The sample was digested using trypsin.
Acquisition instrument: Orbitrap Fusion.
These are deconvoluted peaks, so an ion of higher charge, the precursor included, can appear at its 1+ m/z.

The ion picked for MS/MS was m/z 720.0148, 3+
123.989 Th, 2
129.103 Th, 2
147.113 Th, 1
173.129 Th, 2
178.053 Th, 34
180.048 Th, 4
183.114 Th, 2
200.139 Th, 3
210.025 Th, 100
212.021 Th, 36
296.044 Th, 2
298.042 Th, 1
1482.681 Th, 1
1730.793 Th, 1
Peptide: QVTVTFTDANGEQKETFDK
Confidence in the match: low, 60%
Close rivals: something else, low, 40%
Peak labels:
- y1-18, 129.103
- y1, 147.113
- a2, 200.139
- y13, 1482.681
- y15, 1730.793